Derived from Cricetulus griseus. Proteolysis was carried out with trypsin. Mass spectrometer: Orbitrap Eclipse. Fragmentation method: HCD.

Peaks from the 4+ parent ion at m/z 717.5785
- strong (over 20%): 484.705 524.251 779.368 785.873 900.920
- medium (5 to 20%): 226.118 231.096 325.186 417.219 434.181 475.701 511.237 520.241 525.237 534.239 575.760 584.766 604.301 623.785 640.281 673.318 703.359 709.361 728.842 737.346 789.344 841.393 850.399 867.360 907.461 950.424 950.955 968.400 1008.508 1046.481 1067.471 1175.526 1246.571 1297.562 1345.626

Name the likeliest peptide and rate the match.
KGHEENGDTVTEPQVAEEKNEEANGR (secure)

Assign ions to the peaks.
- y14^2, 785.873
- y16^2, 900.920
- y14^3, 524.251
- b9^2, 484.705
- b9, 968.400
- b11-H2O^2, 575.760
- internal PQ, 226.118
- y12^2, 673.318
- b9-H2O^2, 475.701
- y11, 1246.571
- y11^2, 623.785
- b8^2, 434.181
- b10, 1067.471
- b8, 867.360
- y7, 789.344
- y15^2, 850.399
- b12, 1297.562
- b10-H2O^2, 525.237
- b11^2, 584.766
- y13^2, 737.346
- b10^2, 534.239
- y10, 1175.526
- internal PQV, 325.186
- b12-H2O^2, 640.281
- y9, 1046.481
- y4, 417.219
- internal TE, 231.096
- y12, 1345.626